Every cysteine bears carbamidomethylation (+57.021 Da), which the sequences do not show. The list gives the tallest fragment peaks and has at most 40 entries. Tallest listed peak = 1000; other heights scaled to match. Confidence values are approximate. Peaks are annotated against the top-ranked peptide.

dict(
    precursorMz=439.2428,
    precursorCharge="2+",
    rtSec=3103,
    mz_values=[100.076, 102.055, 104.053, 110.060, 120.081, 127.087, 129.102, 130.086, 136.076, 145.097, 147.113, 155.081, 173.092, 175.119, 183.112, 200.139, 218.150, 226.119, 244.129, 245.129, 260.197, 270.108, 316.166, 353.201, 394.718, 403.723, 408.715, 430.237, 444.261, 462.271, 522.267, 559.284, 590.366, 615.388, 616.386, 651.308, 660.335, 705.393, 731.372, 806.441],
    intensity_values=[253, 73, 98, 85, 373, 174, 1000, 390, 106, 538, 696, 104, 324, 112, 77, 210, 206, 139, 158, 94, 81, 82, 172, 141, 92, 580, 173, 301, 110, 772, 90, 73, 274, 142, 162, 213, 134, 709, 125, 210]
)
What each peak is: 120.081 [imm(F)], 129.102 [y1-18], 130.086 [y1-17], 145.097 [a2], 147.113 [y1], 155.081 [b2-18], 173.092 [b2], 200.139 [y2-18], 218.150 [y2], 244.129 [internal-DK], 245.129 [internal-PF], 270.108 [b3-18], 316.166 [internal-PFA], 353.201 [y6^2], 394.718 [y7-18^2], 403.723 [y7^2], 430.237 [parent-18^2], 444.261 [y4-18], 462.271 [y4], 590.366 [y5], 660.335 [b6], 705.393 [y6], 731.372 [b7], 806.441 [y7]
Call: ATDKPFAK
Confidence: 0.99
PTMs: none
Theoretical neutral mass: 876.4705 Da
Precursor error: +0.6 ppm
Share of listed intensity explained: 79%
Bonds covered: 6 of 7
Measured neutral mass: 876.471 Da
Order not fixed by the main ion series: P5-F6

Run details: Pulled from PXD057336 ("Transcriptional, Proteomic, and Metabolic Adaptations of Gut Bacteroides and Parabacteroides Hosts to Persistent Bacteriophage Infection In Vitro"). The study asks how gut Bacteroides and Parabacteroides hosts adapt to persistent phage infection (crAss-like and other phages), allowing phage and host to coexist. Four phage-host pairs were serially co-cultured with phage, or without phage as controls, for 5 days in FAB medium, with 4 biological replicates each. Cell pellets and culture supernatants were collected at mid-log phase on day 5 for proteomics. The peptides result from digestion with trypsin. Measured on Orbitrap Exploris 480 (HCD).